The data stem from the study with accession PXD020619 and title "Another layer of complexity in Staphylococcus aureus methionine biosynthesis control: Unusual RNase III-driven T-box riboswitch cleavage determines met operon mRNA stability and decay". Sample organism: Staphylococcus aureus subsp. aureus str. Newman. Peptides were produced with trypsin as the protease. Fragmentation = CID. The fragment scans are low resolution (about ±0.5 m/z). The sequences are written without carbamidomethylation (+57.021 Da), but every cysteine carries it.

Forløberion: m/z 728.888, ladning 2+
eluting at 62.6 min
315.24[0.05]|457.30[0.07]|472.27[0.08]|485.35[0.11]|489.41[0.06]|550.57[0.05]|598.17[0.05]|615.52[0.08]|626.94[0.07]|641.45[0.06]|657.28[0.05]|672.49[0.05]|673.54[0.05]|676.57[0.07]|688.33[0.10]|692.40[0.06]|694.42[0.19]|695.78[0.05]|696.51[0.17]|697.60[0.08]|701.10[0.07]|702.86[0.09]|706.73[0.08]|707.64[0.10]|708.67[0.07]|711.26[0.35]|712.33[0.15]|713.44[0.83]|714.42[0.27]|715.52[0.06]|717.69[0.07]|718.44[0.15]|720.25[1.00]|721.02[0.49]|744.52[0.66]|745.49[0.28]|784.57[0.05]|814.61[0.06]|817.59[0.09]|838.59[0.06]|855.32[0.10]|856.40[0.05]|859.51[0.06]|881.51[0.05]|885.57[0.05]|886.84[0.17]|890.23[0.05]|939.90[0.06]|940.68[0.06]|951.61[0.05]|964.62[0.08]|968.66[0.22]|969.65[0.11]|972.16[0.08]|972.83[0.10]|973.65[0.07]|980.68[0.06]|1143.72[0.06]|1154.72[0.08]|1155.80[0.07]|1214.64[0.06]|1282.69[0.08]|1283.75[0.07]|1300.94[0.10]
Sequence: RAQEIDAALWGAR, probability 99%
Monoisotopic mass: 1455.7583 Da
Share of listed intensity explained: 56%
Taxon: Staphylococcus aureus
Annotated peaks:
315.24[0.05] "?"|457.30[0.07] "a4"|472.27[0.08] "y4-NH3"|485.35[0.11] "b4"|489.41[0.06] "y4"|550.57[0.05] "?"|598.17[0.05] "?"|615.52[0.08] "y11++"|626.94[0.07] "?"|641.45[0.06] "?"|657.28[0.05] "?"|672.49[0.05] "?"|673.54[0.05] "y6"|676.57[0.07] "?"|688.33[0.10] "?"|692.40[0.06] "?"|694.42[0.19] "?"|695.78[0.05] "?"|696.51[0.17] "b6-NH3"|697.60[0.08] "b6-NH3 isotope"|701.10[0.07] "?"|702.86[0.09] "?"|706.73[0.08] "?"|707.64[0.10] "?"|708.67[0.07] "?"|711.26[0.35] "?"|712.33[0.15] "?"|713.44[0.83] "b6"|714.42[0.27] "b6 isotope"|715.52[0.06] "?"|717.69[0.07] "?"|718.44[0.15] "?"|720.25[1.00] "p-H2O++"|721.02[0.49] "?"|744.52[0.66] "y7"|745.49[0.28] "y7 isotope"|784.57[0.05] "b7"|814.61[0.06] "?"|817.59[0.09] "?"|838.59[0.06] "b8-NH3"|855.32[0.10] "?"|856.40[0.05] "?"|859.51[0.06] "y8"|881.51[0.05] "?"|885.57[0.05] "?"|886.84[0.17] "?"|890.23[0.05] "?"|939.90[0.06] "?"|940.68[0.06] "?"|951.61[0.05] "b9-NH3"|964.62[0.08] "?"|968.66[0.22] "b9"|969.65[0.11] "b9 isotope"|972.16[0.08] "?"|972.83[0.10] "y9"|973.65[0.07] "y9 isotope"|980.68[0.06] "?"|1143.72[0.06] "?"|1154.72[0.08] "b10"|1155.80[0.07] "b10 isotope"|1214.64[0.06] "?"|1282.69[0.08] "?"|1283.75[0.07] "?"|1300.94[0.10] "y12"